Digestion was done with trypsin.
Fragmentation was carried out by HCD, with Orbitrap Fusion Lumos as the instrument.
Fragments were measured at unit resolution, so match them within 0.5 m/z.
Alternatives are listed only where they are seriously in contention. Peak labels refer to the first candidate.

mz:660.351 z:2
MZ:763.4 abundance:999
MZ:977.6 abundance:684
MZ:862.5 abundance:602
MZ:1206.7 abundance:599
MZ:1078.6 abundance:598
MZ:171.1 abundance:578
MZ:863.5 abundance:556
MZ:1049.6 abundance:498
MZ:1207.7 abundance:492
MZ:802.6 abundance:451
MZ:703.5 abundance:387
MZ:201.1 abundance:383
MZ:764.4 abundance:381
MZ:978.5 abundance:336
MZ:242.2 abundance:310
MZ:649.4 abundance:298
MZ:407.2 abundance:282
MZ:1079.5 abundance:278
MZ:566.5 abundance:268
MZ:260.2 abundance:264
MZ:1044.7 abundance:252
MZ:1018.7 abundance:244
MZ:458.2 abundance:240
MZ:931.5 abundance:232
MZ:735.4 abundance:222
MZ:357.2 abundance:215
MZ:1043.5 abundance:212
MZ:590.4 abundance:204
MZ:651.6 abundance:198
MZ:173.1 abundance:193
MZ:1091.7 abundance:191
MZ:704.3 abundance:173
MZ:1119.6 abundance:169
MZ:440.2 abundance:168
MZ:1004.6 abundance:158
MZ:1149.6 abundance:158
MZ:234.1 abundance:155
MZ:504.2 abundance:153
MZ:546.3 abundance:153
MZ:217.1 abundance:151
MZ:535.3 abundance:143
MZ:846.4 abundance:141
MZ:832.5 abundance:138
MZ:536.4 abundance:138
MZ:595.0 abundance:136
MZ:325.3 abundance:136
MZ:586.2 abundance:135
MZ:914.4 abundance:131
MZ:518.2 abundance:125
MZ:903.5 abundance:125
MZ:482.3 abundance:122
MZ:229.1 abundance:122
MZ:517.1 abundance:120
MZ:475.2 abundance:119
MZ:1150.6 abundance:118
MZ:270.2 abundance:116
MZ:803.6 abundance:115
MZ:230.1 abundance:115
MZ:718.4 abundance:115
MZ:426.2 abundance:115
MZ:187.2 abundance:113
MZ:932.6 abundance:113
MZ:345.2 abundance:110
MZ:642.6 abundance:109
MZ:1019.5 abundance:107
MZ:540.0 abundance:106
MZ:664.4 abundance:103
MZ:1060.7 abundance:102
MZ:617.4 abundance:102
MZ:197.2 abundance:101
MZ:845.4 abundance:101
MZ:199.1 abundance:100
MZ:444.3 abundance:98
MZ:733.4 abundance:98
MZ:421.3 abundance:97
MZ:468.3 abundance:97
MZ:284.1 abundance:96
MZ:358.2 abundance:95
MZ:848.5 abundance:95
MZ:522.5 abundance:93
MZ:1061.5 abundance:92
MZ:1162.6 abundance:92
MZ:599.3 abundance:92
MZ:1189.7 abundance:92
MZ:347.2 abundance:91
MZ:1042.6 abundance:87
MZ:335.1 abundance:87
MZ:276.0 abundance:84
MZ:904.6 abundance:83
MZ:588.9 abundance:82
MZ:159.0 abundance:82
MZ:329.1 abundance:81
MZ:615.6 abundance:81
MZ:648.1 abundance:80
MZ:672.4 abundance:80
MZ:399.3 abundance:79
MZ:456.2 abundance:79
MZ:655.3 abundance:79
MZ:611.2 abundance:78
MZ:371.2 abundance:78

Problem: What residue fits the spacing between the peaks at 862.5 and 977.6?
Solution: The gap comes to 115.1. The residue that fits is aspartate (D), residue mass 115.0.

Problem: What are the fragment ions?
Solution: 171.1 -> b2, 242.2 -> b3, 260.2 -> y2, 325.3 -> b4-H2O, 407.2 -> y3, 440.2 -> b5-H2O, 458.2 -> b5, 535.3 -> y4, 540.0 -> y9^2, 649.4 -> y5, 651.6 -> precursor-H2O^2, 763.4 -> y6, 764.4 -> y6 13C, 845.4 -> y7-NH3, 862.5 -> y7, 977.6 -> y8, 978.5 -> y8 13C, 1043.5 -> b10-NH3, 1078.6 -> y9, 1079.5 -> y9 13C, 1149.6 -> y10, 1150.6 -> y10 13C, 1206.7 -> y11, 1207.7 -> y11 13C

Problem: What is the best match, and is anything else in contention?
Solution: LGATDVNNQFLK
Estimated probability: 0.99
Close rivals: nothing close

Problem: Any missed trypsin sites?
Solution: No site was missed.

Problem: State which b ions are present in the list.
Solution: b2, b3 and b5.

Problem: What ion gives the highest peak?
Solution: Peak m/z 763.4 -> y6: the last 6 residues (NNQFLK), charge 1+.